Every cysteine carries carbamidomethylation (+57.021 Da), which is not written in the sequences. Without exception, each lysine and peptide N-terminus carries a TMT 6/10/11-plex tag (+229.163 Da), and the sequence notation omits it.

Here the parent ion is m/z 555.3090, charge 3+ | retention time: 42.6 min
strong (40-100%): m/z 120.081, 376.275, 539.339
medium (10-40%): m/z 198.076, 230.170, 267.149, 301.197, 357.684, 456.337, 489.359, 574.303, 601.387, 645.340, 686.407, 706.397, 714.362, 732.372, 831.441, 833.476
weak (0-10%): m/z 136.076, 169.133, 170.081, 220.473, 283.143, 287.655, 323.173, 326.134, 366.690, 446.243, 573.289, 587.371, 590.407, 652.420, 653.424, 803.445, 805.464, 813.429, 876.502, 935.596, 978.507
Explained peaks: 120.081 -> imm(F), 376.275 -> y1, 539.339 -> y2, 686.407 -> y3, 714.362 -> b5-H2O, 732.372 -> b5, 831.441 -> b6, 833.476 -> y4, 230.170 -> intact tag, 645.340 -> b4, 574.303 -> b3, 136.076 -> imm(Y), 813.429 -> b6-H2O, 978.507 -> b7, 446.243 -> b2, 803.445 -> a6
What it could be:
* DTQASVFFYK | 99%
Modified residues: only the fixed ones; Chemical formula: C73[13C]8H120N14[15N]2O21; Calculated mass: 1662.9023 Da; Matched intensity: 67%; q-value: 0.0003
Probably mixed in: FVETVAAQTIK, charge 3, m/z 555.67; its peaks: 489.359 -> y2, 590.407 -> y3, 706.397 -> b4, 805.464 -> b5, 876.502 -> b6

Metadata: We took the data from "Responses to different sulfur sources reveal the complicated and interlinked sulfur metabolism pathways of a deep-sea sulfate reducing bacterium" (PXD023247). Sample origin: Oceanidesulfovibrio marinus. enzyme=trypsin. For these measurements the instrument was Q Exactive Plus and fragmentation was done by HCD.